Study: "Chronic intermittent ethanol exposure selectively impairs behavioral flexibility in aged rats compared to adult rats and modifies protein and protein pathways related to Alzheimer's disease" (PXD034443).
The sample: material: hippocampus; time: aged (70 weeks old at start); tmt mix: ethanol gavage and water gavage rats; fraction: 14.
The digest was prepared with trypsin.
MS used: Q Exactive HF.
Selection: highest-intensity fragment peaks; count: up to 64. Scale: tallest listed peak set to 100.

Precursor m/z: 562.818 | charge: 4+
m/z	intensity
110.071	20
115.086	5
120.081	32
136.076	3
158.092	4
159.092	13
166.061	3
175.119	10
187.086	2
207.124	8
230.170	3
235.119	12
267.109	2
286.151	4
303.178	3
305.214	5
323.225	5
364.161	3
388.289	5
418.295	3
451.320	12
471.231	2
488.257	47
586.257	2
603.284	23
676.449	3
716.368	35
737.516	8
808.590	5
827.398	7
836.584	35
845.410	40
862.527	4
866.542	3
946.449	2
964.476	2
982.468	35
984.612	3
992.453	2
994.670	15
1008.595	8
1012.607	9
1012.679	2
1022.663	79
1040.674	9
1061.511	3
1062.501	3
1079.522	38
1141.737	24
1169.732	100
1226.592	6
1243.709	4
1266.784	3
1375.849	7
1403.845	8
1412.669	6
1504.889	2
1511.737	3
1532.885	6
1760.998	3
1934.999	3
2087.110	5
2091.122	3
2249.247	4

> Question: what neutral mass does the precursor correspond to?
The value is 2247.243 Da, the product of (m/z − 1.00728) and 4.

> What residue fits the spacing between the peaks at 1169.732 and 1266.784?
Peak-to-peak difference 97.052; matches proline (P), residue mass 97.053.

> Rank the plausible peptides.
[+304.2071]-K[+304.2071]VWFPHELDGQGAR (very strong)

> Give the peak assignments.
175.119 y1+; 303.178 y3+; 488.257 y5+; 603.284 y6+; 716.368 y7+; 845.410 y8+; 982.468 y9+; 1079.522 y10+; 1226.592 y11+; 1412.669 y12+; 1511.737 y13+; 737.516 b1+; 836.584 b2+; 1022.663 b3+; 1169.732 b4+; 1266.784 b5+; 1403.845 b6+; 1532.885 b7+; 1760.998 b9+; 158.092 y1-NH3+; 286.151 y3-NH3+; 471.231 y5-NH3+; 586.257 y6-NH3+; 827.398 y8-H2O+; 1061.511 y10-H2O+; 1062.501 y10-NH3+; 808.590 a2+; 994.670 a3+; 1141.737 a4+; 1375.849 a6+; 1504.889 a7+; 207.124 int PH-CO; 235.119 int PH; 267.109 int HE; 364.161 int PHE; 110.071 imm H; 120.081 imm F; 159.092 imm W; 305.214 whole tag

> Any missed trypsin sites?
Count: 1. Location: after K1.

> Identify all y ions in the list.
y1, y3, y5, y6, y7, y8, y9, y10, y11, y12 and y13.

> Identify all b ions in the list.
b1, b2, b3, b4, b5, b6, b7 and b9.